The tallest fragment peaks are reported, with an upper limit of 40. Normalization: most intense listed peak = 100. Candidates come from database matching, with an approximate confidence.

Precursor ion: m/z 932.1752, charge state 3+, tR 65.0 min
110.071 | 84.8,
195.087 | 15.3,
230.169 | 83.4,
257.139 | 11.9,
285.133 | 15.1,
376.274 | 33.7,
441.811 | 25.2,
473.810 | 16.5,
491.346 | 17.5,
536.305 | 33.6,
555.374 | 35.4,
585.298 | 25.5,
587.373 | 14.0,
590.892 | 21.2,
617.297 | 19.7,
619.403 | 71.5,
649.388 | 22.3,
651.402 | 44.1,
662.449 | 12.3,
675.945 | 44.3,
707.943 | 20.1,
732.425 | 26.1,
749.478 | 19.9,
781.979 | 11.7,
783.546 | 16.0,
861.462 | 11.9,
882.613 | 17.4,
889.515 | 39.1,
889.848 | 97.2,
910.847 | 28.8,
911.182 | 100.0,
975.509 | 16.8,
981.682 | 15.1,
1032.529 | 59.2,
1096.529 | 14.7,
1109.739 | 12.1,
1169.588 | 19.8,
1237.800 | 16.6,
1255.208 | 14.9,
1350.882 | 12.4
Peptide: [TMT6plex]-M[Oxidation]K[TMT6plex]LVVQAGLFHGNEM[Oxidation]LC[Carbamidomethyl]K[TMT6plex], 90%
Molecular formula: C115[13C]12H211N28[15N]3O32S3 | Calculated monoisotopic mass: 2793.5312 Da | Precursor mass error: -9.8 ppm | Measured neutral mass: 2793.504 Da | Order taken from the database: M1-V4, V5-Q6, A7-G8, G12-M15
Assignments: 110.071 [immonium H] | 230.169 [intact tag] | 376.274 [y1+] | 473.810 [b4++] | 536.305 [y2+] | 585.298 [y8-CH4SO++] | 587.373 [b6++] | 617.297 [y8++] | 649.388 [y3+] | 651.402 [b8++] | 707.943 [b9++] | 732.425 [y4-CH4SO+] | 783.546 [b3-CH4SO+] | 861.462 [y5-CH4SO+] | 882.613 [b4-CH4SO+] | 910.847 [parent-CH4SO+++] | 975.509 [y6-CH4SO+] | 981.682 [b5-CH4SO+] | 1032.529 [y7-CH4SO+] | 1096.529 [y7+] | 1109.739 [b6-CH4SO+] | 1169.588 [y8-CH4SO+] | 1237.800 [b8-CH4SO+] | 1350.882 [b9-CH4SO+]

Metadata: The sample under study is from Mus musculus. Sample details: material: CD4+ T cell blasts; extract: streptavidin affinity purification; mixed: p110δ-AviTag vs control pull-down, unstimulated vs TCR-stimulated. Enzymatic digestion was performed using trypsin. MS2 spectra: HCD, acquired on Q Exactive Plus.